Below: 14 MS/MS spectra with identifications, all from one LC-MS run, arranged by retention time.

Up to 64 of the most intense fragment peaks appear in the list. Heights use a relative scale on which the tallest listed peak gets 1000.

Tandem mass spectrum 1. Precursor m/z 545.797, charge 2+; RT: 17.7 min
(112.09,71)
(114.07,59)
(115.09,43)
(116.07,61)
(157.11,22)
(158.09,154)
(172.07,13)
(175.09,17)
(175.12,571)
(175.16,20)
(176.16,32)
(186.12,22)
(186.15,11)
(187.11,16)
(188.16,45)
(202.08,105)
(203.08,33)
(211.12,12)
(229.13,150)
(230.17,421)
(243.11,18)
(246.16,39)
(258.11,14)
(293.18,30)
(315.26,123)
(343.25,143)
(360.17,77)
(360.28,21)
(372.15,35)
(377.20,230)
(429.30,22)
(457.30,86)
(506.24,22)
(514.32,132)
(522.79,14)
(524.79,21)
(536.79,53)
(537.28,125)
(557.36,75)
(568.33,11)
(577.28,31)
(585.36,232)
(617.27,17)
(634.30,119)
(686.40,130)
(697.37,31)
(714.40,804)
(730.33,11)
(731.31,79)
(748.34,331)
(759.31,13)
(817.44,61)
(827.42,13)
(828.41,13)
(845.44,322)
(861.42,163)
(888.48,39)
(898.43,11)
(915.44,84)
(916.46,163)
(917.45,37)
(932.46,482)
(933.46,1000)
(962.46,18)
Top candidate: [TMT6plex]-LNGAEMAR
Reliability: firm, 99%
Modifications: a TMT 6/10/11-plex tag on the N-terminus
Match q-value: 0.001
Measured neutral mass: 1089.579 Da
Assigned peaks: immonium R-NH3 (112.09); y1-H2O (157.11); y1-NH3 (158.09); internal NG (172.07); internal MA-CO (175.09); y1 (175.12); internal MA (203.08); y2-NH3 (229.13); tag ion (230.17); internal NGA (243.11); y2 (246.16); internal GAE (258.11); a1 (315.26); b1 (343.25); y3-NH3 (360.17); internal NGAE (372.15); y3 (377.20); a2 (429.30); b2 (457.30); y4 (506.24); b3 (514.32); p-H2O^2 (536.79); p-NH3^2 (537.28); a4 (557.36); b4-NH3 (568.33); y5 (577.28); b4 (585.36); y6-NH3 (617.27); y6 (634.30); a5 (686.40); b5-NH3 (697.37); b5 (714.40); y7-H2O (730.33); y7-NH3 (731.31); y7 (748.34); a6 (817.44); b6-H2O (827.42); b6-NH3 (828.41); b6 (845.44)

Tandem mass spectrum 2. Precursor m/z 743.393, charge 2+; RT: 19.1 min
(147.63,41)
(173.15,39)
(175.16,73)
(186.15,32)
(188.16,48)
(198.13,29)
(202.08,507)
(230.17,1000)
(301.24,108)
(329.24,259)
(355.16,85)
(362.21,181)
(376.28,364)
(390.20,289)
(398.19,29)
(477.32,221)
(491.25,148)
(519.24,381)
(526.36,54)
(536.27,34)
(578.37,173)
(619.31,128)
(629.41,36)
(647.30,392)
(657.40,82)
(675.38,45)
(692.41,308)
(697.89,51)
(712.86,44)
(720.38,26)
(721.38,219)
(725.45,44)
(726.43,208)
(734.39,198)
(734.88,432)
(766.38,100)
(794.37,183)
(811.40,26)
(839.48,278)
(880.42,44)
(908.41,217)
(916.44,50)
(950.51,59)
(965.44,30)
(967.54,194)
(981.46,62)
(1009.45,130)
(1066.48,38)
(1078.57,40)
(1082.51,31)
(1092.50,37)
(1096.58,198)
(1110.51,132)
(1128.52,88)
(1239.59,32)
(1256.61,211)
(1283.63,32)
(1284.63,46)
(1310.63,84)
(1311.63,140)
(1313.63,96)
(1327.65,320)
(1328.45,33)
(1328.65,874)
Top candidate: [TMT6plex]-C[Carbamidomethyl]EQFNTTK[TMT6plex]
Reliability: firm, 99%
Modifications: a TMT 6/10/11-plex tag on the N-terminus, carbamidomethylation on C1 and a TMT 6/10/11-plex tag on K8
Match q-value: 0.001
Measured neutral mass: 1484.771 Da
Assigned peaks: tag ion (230.17); a1 (362.21); y1 (376.28); b1 (390.20); y2 (477.32); a2 (491.25); b2 (519.24); y3 (578.37); a3 (619.31); b3 (647.30); y4-NH3 (675.38); y4 (692.41); p-H2O^2 (734.39); p-NH3^2 (734.88); a4 (766.38); b4 (794.37); y5 (839.48); a5 (880.42); b5 (908.41); y6-NH3 (950.51); y6 (967.54); a6 (981.46); b6 (1009.45); y7-H2O (1078.57); a7 (1082.51); b7-H2O (1092.50); y7 (1096.58); b7 (1110.51)

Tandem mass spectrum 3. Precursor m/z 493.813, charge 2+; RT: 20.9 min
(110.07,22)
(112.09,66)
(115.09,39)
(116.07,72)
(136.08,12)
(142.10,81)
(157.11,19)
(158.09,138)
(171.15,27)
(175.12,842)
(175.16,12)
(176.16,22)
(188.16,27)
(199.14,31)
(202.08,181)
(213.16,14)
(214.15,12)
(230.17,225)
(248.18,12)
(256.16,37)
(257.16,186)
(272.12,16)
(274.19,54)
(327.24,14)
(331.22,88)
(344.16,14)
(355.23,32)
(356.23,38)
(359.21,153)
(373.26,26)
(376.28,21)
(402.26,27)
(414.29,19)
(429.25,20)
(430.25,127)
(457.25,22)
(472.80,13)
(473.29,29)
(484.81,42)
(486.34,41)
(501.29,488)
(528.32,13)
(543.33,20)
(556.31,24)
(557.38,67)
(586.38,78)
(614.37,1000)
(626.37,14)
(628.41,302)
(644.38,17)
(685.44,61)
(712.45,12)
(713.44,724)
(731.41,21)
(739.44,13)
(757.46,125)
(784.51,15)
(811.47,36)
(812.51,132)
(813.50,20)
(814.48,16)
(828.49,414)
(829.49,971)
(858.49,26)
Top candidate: [TMT6plex]-EAALVVR
Reliability: firm, 99%
Modifications: a TMT 6/10/11-plex tag on the N-terminus
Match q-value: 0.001
Measured neutral mass: 985.611 Da
Assigned peaks: immonium R-NH3 (112.09); y1-H2O (157.11); y1-NH3 (158.09); internal VV-CO (171.15); y1 (175.12); internal VV (199.14); internal LV (213.16); tag ion (230.17); internal AAL (256.16); y2-NH3 (257.16); y2 (274.19); a1 (331.22); internal AALV (355.23); y3-NH3 (356.23); b1 (359.21); y3 (373.26); a2 (402.26); b2 (430.25); a3 (473.29); p-H2O^2 (484.81); y4 (486.34); b3 (501.29); y5 (557.38); a4 (586.38); b4 (614.37); y6 (628.41); a5 (685.44); b5 (713.44); a6 (784.51); b6 (812.51)

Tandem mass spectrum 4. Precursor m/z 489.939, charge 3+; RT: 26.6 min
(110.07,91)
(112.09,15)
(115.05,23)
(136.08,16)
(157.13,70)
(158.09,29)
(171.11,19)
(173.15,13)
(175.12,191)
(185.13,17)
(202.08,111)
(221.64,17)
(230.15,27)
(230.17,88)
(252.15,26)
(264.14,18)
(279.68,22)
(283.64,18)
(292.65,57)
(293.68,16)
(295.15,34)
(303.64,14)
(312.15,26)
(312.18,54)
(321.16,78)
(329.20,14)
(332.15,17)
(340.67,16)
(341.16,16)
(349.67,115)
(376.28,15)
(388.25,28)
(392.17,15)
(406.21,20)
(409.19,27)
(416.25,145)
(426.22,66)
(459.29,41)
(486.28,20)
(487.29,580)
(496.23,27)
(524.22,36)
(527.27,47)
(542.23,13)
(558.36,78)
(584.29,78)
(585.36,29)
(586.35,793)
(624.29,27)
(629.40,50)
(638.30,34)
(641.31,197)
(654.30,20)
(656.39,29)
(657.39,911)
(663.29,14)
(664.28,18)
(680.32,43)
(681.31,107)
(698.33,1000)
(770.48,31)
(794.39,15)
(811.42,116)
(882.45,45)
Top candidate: [TMT6plex]-WAVAIGGGTNHR
Reliability: firm, 99%
Modifications: a TMT 6/10/11-plex tag on the N-terminus
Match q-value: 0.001
Measured neutral mass: 1466.795 Da
Assigned peaks: immonium H (110.07); immonium R-NH3 (112.09); internal GG (115.05); internal AI-CO (157.13); y1-NH3 (158.09); internal AV (171.11); y1 (175.12); internal AI (185.13); tag ion (230.17); y4^2 (264.14); y5-H2O^2 (283.64); y5^2 (292.65); y2-NH3 (295.15); y6-H2O^2 (312.15); y2 (312.18); y6^2 (321.16); y7-H2O^2 (340.67); y7-NH3^2 (341.16); y7^2 (349.67); a1 (388.25); y8^2 (406.21); y3-NH3 (409.19); b1 (416.25); y3 (426.22); a2 (459.29); b2 (487.29); y4 (527.27); a3 (558.36); y5 (584.29); b3 (586.35); y6-NH3 (624.29); a4 (629.40); y6 (641.31); b4 (657.39); y7-H2O (680.32); y7-NH3 (681.31); y7 (698.33); b5 (770.48); y8-NH3 (794.39); y8 (811.42); y9 (882.45)

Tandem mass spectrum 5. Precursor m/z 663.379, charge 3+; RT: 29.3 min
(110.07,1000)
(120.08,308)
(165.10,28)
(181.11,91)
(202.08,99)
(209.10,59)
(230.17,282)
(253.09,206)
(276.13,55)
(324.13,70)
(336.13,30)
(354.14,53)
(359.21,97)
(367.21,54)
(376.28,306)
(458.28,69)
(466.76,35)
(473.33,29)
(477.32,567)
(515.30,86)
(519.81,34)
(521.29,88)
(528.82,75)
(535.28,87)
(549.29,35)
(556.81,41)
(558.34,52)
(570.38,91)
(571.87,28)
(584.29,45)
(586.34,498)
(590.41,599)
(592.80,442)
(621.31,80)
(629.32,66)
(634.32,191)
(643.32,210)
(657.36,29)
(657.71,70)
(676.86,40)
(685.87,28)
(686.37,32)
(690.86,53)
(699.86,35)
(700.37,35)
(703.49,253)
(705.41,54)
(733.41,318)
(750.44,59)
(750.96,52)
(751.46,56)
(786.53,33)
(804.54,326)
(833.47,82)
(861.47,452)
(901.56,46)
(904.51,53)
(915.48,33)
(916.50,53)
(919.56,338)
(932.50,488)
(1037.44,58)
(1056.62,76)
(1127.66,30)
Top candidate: [TMT6plex]-EVGAFQAHDTIITK[TMT6plex]
Reliability: firm, 99%
Modifications: a TMT 6/10/11-plex tag on the N-terminus and a TMT 6/10/11-plex tag on K14
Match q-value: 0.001
Measured neutral mass: 1987.115 Da
Assigned peaks: immonium H (110.07); immonium F (120.08); internal AH-CO (181.11); internal AH (209.10); tag ion (230.17); internal HD (253.09); internal FQ (276.13); internal AHD (324.13); internal HDT-H2O (336.13); internal HDT (354.14); b1 (359.21); y1 (376.28); b2 (458.28); y2 (477.32); b3 (515.30); y7-H2O^2 (519.81); y7^2 (528.82); b8^2 (535.28); a4 (558.34); b9-NH3^2 (584.29); b4 (586.34); y3 (590.41); b9^2 (592.80); b10-H2O^2 (634.32); b10^2 (643.32); p-NH3^3 (657.71); b11-H2O^2 (690.86); b11^2 (699.86); b11^2 13C (700.37); y4 (703.49); a5 (705.41); b5 (733.41); y5-H2O (786.53); y5 (804.54); a6 (833.47); b6 (861.47); y6-H2O (901.56); a7 (904.51); b7-NH3 (915.48); y6 (919.56); b7 (932.50); y7 (1056.62); y8 (1127.66)

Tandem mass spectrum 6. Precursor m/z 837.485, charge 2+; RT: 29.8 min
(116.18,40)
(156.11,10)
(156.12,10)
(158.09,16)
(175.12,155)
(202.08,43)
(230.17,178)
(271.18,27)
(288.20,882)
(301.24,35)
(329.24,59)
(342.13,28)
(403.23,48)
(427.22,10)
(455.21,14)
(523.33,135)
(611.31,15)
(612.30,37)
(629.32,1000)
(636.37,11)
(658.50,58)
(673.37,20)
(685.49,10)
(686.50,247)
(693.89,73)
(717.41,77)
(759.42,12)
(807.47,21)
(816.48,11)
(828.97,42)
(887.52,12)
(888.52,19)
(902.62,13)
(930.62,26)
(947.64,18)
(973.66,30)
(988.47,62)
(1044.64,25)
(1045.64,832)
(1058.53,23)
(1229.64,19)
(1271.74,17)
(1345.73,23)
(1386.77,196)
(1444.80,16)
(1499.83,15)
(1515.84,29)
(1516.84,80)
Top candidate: [TMT6plex]-VK[TMT6plex]PFDPEDIR
Reliability: firm, 99%
Modifications: a TMT 6/10/11-plex tag on the N-terminus and a TMT 6/10/11-plex tag on K2
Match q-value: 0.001
Measured neutral mass: 1672.955 Da
Assigned peaks: y1-NH3 (158.09); y1 (175.12); tag ion (230.17); y2-NH3 (271.18); y2 (288.20); a1 (301.24); b1 (329.24); internal DPE (342.13); y3 (403.23); internal PEDI (455.21); b5^2 (523.33); y5-H2O (611.31); y5-NH3 (612.30); y5 (629.32); b7^2 (636.37); a2 (658.50); y9^2 (673.37); b2 (686.50); b8^2 (693.89); internal K[TMT6plex]PFD (717.41); p-NH3^2 (828.97); a4 (902.62); b4 (930.62); y8 (988.47); b5 (1045.64); b7 (1271.74); y9 (1345.73); b8 (1386.77)

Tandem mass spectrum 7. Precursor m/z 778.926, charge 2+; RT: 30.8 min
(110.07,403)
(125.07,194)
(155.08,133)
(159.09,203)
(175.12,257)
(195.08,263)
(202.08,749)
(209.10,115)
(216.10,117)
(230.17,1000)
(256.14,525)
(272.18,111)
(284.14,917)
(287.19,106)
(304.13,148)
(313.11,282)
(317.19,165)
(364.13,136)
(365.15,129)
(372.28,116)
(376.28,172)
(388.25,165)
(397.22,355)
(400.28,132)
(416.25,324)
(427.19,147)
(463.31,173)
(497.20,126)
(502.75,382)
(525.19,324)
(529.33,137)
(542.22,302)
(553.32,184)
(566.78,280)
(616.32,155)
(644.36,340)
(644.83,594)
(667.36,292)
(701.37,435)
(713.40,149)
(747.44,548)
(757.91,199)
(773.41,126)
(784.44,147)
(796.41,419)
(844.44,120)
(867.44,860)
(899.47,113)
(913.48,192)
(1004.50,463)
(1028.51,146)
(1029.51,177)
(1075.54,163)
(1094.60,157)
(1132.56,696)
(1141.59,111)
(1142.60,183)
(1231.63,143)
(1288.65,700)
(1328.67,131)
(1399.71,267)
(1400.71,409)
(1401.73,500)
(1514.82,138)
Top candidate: [TMT6plex]-WIDEASYSK[TMT6plex]
Reliability: good, 90%
Modifications: a TMT 6/10/11-plex tag on the N-terminus and a TMT 6/10/11-plex tag on K9
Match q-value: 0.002
Measured neutral mass: 1555.837 Da
Assigned peaks: immonium W (159.09); tag ion (230.17); y1 (376.28); a1 (388.25); b1 (416.25); y2 (463.31); b2 (529.33); b3 (644.36); y4 (713.40); b4 (773.41); y5 (784.44); b5 (844.44); y6 (913.48); y7 (1028.51); y7 13C (1029.51); y8 (1141.59)

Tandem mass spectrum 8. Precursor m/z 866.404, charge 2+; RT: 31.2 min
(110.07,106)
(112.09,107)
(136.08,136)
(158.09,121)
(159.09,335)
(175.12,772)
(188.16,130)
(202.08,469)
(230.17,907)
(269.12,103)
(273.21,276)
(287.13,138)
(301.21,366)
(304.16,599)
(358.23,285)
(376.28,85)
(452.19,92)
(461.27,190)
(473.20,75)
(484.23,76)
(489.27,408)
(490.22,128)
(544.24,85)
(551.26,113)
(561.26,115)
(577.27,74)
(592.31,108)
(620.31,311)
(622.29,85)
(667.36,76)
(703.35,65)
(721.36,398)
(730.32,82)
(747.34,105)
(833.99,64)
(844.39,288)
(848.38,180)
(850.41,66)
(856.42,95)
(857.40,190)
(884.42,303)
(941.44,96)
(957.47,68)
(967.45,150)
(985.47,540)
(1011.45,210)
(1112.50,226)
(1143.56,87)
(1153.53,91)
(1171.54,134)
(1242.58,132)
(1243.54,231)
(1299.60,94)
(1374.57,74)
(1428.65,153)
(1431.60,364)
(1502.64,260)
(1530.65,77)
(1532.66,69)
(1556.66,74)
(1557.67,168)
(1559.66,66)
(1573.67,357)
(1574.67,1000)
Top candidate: [TMT6plex]-AGMMTYTWAGEER
Reliability: firm, 99%
Modifications: a TMT 6/10/11-plex tag on the N-terminus
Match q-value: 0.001
Measured neutral mass: 1730.793 Da
Assigned peaks: immonium R-NH3 (112.09); immonium Y (136.08); y1-NH3 (158.09); immonium W (159.09); y1 (175.12); tag ion (230.17); a1 (273.21); y2-NH3 (287.13); b1 (301.21); y2 (304.16); b2 (358.23); a3 (461.27); y4-NH3 (473.20); b3 (489.27); y4 (490.22); y5-NH3 (544.24); y5 (561.26); a4 (592.31); b4 (620.31); b5-H2O (703.35); b5 (721.36); y6-NH3 (730.32); y6 (747.34); y7 (848.38); a6 (856.42); p-H2O^2 (857.40); b6 (884.42); a7 (957.47); b7-H2O (967.45); b7 (985.47); y8 (1011.45); y9 (1112.50); a8 (1143.56); b8-H2O (1153.53); b8 (1171.54); b9 (1242.58); y10 (1243.54); b10 (1299.60); y11 (1374.57); b11 (1428.65); y12 (1431.60)

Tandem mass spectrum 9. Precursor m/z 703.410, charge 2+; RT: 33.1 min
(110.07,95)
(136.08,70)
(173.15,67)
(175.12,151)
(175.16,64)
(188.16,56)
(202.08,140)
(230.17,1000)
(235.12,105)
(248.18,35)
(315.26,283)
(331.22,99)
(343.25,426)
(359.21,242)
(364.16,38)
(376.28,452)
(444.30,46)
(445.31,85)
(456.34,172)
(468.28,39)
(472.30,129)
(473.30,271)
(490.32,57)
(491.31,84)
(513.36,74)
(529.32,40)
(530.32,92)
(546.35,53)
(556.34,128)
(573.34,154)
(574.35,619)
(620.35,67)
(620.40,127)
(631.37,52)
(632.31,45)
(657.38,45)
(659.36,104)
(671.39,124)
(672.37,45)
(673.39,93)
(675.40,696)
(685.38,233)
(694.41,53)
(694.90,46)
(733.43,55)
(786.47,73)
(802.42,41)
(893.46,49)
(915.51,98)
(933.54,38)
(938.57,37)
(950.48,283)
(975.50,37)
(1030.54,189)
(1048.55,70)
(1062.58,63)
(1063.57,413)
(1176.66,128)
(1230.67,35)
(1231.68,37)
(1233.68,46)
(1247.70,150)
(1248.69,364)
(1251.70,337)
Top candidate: [TMT6plex]-IIGC[Carbamidomethyl]LEDK[TMT6plex]
Reliability: firm, 99%
Modifications: a TMT 6/10/11-plex tag on the N-terminus, carbamidomethylation on C4 and a TMT 6/10/11-plex tag on K8
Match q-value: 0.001
Measured neutral mass: 1404.805 Da
Assigned peaks: tag ion (230.17); a1 (315.26); b1 (343.25); y1 (376.28); b2 (456.34); y2 (491.31); b3 (513.36); y3 (620.35); b4 (673.39); p-H2O^2 (694.41); p-NH3^2 (694.90); y4 (733.43); b5 (786.47); y5 (893.46); b6 (915.51); y6 (950.48); b7 (1030.54); y7 (1063.57)

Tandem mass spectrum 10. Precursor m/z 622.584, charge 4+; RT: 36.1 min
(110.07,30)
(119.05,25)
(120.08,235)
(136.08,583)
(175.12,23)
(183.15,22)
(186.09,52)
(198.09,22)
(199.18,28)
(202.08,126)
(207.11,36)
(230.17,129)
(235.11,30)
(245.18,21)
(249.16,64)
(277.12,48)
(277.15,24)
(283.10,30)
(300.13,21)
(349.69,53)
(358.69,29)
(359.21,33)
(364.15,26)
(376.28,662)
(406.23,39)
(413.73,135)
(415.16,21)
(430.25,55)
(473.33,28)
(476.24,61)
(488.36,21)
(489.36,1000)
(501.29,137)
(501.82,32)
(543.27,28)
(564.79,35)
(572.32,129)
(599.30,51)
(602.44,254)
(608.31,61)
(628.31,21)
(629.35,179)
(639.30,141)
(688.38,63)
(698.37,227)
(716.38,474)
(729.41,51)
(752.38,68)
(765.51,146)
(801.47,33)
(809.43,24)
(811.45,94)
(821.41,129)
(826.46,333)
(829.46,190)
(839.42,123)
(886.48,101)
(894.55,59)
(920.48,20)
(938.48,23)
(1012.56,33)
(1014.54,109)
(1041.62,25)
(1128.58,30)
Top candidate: [TMT6plex]-EAAAGSIGQNSGSSFEYIIK[TMT6plex]
Reliability: firm, 99%
Modifications: a TMT 6/10/11-plex tag on the N-terminus and a TMT 6/10/11-plex tag on K20
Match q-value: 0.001
Measured neutral mass: 2486.307 Da
Assigned peaks: immonium F (120.08); immonium Y (136.08); internal GQ (186.09); internal SF-CO (207.11); tag ion (230.17); internal SF (235.11); y2^2 (245.18); internal YI-CO (249.16); internal FE (277.12); internal YI (277.15); internal GQN (300.13); b1 (359.21); internal SFE (364.15); y1 (376.28); b2 (430.25); y2 (489.36); b3 (501.29); b4 (572.32); y3 (602.44); b5 (629.35); a6 (688.38); b6-H2O (698.37); b6 (716.38); y4 (765.51); a7 (801.47); b7-H2O (811.45); b7 (829.46); b8 (886.48); y5 (894.55); b9 (1014.54); y6 (1041.62); b10 (1128.58)

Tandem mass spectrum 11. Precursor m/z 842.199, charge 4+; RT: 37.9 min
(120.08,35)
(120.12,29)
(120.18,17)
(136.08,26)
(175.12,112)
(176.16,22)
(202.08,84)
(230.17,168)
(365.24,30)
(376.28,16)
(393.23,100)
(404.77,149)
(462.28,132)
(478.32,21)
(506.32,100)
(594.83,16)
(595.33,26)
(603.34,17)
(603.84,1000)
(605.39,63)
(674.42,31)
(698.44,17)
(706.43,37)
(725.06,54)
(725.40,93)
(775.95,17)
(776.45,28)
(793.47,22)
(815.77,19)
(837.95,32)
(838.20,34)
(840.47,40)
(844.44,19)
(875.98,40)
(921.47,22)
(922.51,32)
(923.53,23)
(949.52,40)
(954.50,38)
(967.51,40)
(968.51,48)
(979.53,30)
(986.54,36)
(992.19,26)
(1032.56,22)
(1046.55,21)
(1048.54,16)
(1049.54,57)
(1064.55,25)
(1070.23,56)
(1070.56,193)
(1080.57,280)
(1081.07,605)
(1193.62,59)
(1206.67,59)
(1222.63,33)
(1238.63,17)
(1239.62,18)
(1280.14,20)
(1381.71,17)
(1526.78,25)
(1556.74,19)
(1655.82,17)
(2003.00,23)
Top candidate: [TMT6plex]-YIVTSEGVDK[TMT6plex]EAFFDPADDK[TMT6plex]LYR
Reliability: firm, 99%
Modifications: a TMT 6/10/11-plex tag on the N-terminus, a TMT 6/10/11-plex tag on K10 and a TMT 6/10/11-plex tag on K20
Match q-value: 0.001
Measured neutral mass: 3364.767 Da
Assigned peaks: immonium F (120.08); immonium Y (136.08); y1 (175.12); tag ion (230.17); a1 (365.24); b1 (393.23); y4^2 (404.77); y5^2 (462.28); a2 (478.32); b2 (506.32); y8-H2O^2 (594.83); y8-NH3^2 (595.33); y8^2 (603.84); b3 (605.39); b4 (706.43); y14^3 (725.06); y14^3 13C (725.40); b10^2 (775.95); b10^2 13C (776.45); b5 (793.47); p-NH3^4 (837.95); p-NH3^4 13C (838.20); b11^2 (840.47); b12^2 (875.98); b6 (922.51); b13^2 (949.52); b7 (979.53); b15^2 (1080.57); b15^2 13C (1081.07); b9 (1193.62); y8 (1206.67)

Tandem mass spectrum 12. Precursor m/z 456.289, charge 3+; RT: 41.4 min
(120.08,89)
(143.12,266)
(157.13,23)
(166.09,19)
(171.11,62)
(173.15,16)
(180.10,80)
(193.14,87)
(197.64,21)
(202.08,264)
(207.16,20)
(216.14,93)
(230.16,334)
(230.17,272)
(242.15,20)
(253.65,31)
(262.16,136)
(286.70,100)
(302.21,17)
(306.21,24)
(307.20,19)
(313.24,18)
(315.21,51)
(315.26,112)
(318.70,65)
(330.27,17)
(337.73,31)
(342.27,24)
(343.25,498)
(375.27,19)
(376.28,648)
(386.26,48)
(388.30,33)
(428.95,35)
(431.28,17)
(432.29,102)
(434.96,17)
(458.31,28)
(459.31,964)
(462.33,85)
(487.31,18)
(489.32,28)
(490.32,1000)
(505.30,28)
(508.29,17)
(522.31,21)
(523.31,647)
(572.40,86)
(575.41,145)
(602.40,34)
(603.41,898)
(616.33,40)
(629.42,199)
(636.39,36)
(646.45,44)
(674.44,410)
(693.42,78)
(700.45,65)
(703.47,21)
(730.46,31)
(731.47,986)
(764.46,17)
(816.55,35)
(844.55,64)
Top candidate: [TMT6plex]-LFLAGLM[Oxidation]K[TMT6plex]
Reliability: firm, 99%
Modifications: a TMT 6/10/11-plex tag on the N-terminus, oxidation on M7 and a TMT 6/10/11-plex tag on K8
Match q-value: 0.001
Measured neutral mass: 1365.845 Da
Assigned peaks: immonium F (120.08); internal GL-CO (143.12); internal GL (171.11); y2-CH4SO^2 (230.16); tag ion (230.17); internal LAG (242.15); y2-NH3^2 (253.65); y2^2 (262.16); y3-CH4SO^2 (286.70); a1 (315.26); y3^2 (318.70); b1 (343.25); y1 (376.28); p-CH4SO^3 (434.96); y2-CH4SO (459.31); a2 (462.33); b2 (490.32); y2-H2O (505.30); y2 (523.31); y3-CH4SO (572.40); a3 (575.41); b3 (603.41); y4-CH4SO (629.42); y3 (636.39); a4 (646.45); b4 (674.44); y4 (693.42); y5-CH4SO (700.45); a5 (703.47); b5 (731.47); y5 (764.46); a6 (816.55); b6 (844.55)

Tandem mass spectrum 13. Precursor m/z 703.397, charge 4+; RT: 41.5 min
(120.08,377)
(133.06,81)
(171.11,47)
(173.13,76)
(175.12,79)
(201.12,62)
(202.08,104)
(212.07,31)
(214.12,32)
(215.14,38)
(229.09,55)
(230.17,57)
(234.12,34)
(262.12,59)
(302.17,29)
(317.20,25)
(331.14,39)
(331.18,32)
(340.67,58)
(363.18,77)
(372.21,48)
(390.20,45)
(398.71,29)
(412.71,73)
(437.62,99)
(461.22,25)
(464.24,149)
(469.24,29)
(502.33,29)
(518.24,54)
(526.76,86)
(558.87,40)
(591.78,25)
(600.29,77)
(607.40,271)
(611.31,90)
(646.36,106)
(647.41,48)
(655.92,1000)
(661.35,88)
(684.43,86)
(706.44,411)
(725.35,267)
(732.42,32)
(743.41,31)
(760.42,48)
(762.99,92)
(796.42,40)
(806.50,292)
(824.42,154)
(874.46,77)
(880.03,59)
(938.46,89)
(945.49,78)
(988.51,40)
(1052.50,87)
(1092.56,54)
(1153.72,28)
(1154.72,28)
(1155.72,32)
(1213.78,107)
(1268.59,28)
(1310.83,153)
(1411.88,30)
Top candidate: [TMT6plex]-SM[Oxidation]FNVNNFSITPPLSK[TMT6plex]LTVAR
Reliability: firm, 99%
Modifications: a TMT 6/10/11-plex tag on the N-terminus, oxidation on M2 and a TMT 6/10/11-plex tag on K16
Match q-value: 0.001
Measured neutral mass: 2809.559 Da
Assigned peaks: immonium F (120.08); internal VA (171.11); internal SI-CO (173.13); y1 (175.12); internal SI (201.12); internal NV (214.12); internal IT (215.14); internal NN (229.09); tag ion (230.17); internal FN-CO (234.12); internal FN (262.12); internal SIT (302.17); b1 (317.20); y10^3 (437.62); b2 (464.24); y7^2 (502.33); y8^2 (558.87); y9^2 (607.40); b3 (611.31); y10-NH3^2 (647.41); y10^2 (655.92); b4-CH4SO (661.35); y11^2 (706.44); b4 (725.35); b5-CH4SO (760.42); y12^2 (762.99); a5 (796.42); y13^2 (806.50); b5 (824.42); b6-CH4SO (874.46); y14^2 (880.03); b6 (938.46); b7-CH4SO (988.51); b7 (1052.50); y9 (1213.78); b9-H2O (1268.59); y10 (1310.83); y11 (1411.88)

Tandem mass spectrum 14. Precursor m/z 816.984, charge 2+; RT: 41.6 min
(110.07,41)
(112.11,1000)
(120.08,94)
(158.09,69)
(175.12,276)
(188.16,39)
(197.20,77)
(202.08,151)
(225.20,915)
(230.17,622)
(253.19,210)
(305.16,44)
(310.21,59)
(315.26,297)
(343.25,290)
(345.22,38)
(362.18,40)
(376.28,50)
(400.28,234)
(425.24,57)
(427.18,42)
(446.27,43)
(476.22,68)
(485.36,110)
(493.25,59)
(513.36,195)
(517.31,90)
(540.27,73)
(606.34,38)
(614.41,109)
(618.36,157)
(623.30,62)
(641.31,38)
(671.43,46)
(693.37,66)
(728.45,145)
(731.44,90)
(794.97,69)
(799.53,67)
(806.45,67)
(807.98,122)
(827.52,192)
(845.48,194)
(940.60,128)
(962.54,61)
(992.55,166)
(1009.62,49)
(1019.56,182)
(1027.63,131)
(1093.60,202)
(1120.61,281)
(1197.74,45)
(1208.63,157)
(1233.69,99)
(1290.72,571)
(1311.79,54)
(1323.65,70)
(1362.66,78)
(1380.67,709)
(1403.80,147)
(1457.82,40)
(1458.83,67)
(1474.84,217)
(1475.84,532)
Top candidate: [TMT6plex]-IGLTGGVLSLGGGFR
Reliability: firm, 99%
Modifications: a TMT 6/10/11-plex tag on the N-terminus
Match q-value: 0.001
Measured neutral mass: 1631.953 Da
Assigned peaks: immonium F (120.08); y1-NH3 (158.09); y1 (175.12); tag ion (230.17); y2-NH3 (305.16); a1 (315.26); b1 (343.25); y3-NH3 (362.18); b2 (400.28); y5-NH3 (476.22); a3 (485.36); y5 (493.25); b3 (513.36); y6 (606.34); b4 (614.41); b5 (671.43); y7 (693.37); b6 (728.45); a7 (799.53); y8 (806.45); p-H2O^2 (807.98); b7 (827.52); b8 (940.60); y10 (962.54); b9-H2O (1009.62); y11 (1019.56); b9 (1027.63); y12 (1120.61); b11 (1197.74); y13 (1233.69); y14 (1290.72); b13 (1311.79)

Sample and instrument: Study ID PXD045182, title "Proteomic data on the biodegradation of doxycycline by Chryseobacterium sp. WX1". The sample material stems from Chryseobacterium sp. P567. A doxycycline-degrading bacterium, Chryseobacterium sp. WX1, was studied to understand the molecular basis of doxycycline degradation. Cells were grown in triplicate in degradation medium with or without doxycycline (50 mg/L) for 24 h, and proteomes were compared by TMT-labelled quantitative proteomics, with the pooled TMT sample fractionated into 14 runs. Digestion enzyme: trypsin. The instrument was Orbitrap Exploris 480, and the fragmentation method was HCD.